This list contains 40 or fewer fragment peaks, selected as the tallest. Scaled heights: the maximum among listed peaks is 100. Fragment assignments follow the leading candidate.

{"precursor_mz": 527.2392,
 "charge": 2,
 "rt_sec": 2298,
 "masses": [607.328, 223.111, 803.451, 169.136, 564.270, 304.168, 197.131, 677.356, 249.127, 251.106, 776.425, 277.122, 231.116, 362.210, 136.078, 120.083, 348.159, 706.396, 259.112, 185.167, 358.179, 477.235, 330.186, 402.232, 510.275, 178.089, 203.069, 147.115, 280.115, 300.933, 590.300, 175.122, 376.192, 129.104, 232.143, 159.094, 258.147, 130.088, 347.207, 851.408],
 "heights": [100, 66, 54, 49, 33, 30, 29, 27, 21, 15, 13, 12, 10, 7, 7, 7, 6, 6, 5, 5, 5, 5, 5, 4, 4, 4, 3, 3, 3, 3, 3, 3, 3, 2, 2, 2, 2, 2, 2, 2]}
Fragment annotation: 147.115 -> y_1 +K | 851.408 -> y_6 | 203.069 -> b_2 +SD | 129.104 -> y_1-H2O | 130.088 -> y_1-NH3 | 258.147 -> y_2-H2O | 159.094 -> immonium W
Likeliest peptide: SDWM[Oxidation]EIEK, probability 90%
Chemical formula: C45H68N10O17S
Calculated mass: 1052.4485 Da
Neutral mass: 1052.464 Da
Order not fixed by the main ion series: S1-D2, W3-E7

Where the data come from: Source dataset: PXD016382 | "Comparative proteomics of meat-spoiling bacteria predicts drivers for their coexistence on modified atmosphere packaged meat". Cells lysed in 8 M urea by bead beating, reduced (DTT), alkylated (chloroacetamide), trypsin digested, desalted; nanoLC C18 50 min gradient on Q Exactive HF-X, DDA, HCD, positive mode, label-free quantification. The sample: material: bacterial cells; medium: meat simulation medium; time: exponential growth phase. enzyme=trypsin. Fragmentation: HCD; instrument: Q Exactive HF-X.